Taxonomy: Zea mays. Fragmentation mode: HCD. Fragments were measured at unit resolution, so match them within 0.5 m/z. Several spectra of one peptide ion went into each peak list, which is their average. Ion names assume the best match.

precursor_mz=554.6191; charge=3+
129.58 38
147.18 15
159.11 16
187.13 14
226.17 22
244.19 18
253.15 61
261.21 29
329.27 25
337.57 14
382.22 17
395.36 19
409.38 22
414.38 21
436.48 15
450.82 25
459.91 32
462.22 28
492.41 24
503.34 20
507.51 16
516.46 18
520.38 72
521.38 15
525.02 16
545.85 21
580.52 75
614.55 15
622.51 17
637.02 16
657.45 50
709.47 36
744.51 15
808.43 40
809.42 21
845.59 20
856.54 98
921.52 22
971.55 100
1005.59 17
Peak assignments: {"y1 +K": 147.18, "y2 +N": 261.21, "y6": 744.51, "y7 +T": 845.59, "y8 +C[+57.0215]": 1005.59, "b2 +RS": 244.19, "b4 +YL": 520.38, "b5 +H": 657.45, "b5^2": 329.27, "b6^2 +C[+57.0215]": 409.38, "b7^2 +T": 459.91, "b8^2 +L": 516.46, "b9^2 +Q": 580.52, "b10^2 +L": 637.02, "y7-18^2": 414.38, "b2-18": 226.17, "b7-18^2": 450.82, "b8-18^2": 507.51, "a4": 492.41, "b4 13C": 521.38}
Peptide call: RSYLHC[+57.0215]TLQLENK
Probability: 99%
Next best: n/a
Calculated monoisotopic mass: 1660.8355 Da
Intensity explained: 47%
Stretches of unproven order: R1-S2, Y3-L4